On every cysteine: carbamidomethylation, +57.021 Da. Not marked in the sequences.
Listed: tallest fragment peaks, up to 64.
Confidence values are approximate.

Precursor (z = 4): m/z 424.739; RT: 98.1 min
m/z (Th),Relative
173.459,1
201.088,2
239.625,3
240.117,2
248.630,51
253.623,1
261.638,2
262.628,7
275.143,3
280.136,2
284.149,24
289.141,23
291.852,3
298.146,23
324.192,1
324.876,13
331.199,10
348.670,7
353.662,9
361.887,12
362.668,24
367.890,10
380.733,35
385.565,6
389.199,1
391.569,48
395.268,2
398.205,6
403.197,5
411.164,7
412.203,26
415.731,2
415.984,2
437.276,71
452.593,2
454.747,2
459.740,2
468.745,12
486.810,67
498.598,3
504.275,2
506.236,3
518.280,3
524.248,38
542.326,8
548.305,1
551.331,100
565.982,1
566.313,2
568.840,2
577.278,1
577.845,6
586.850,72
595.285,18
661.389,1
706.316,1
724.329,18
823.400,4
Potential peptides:
- THDGLAEVLVLEGSKK (high)
Chemical formula: C74H126N20O25 | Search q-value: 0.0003 | Protein: APC membrane recruitment protein 2 (Amer2, Q8CCJ4) | Protein positions: 100-115
Annotated peaks: y5+ at 548.305, y6+ at 661.389, y6++ at 331.199, y7++ at 380.733, y8++ at 437.276, y8+++ at 291.852, y9++ at 486.810, y9+++ at 324.876, y10++ at 551.331, y10+++ at 367.890, y11++ at 586.850, y11+++ at 391.569, b4+ at 411.164, b5+ at 524.248, b5++ at 262.628, b6+ at 595.285, b6++ at 298.146, b7+ at 724.329, b7++ at 362.668, b8+ at 823.400, b8++ at 412.203, b9++ at 468.745, b10++ at 518.280, y10-H2O++ at 542.326, y11-H2O++ at 577.845, b5-H2O+ at 506.236, b5-H2O++ at 253.623, b6-H2O+ at 577.278, b6-H2O++ at 289.141, b7-H2O+ at 706.316, b7-H2O++ at 353.662, b8-H2O++ at 403.197, b9-H2O++ at 459.740, prec+++ at 565.982, int. AE at 201.088, prec+++ M+1 at 566.313

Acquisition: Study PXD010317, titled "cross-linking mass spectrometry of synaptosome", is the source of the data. Source species: Mus musculus. Sample conditions: run type: fraction series; strain: C57BL/6; material: cerebellum; extract: synaptosome fraction; treatment: DSSO cross-linking; fraction: SCX fraction 19. Enzyme: trypsin. Fragmentation by CID; spectra measured on LTQ Orbitrap Elite.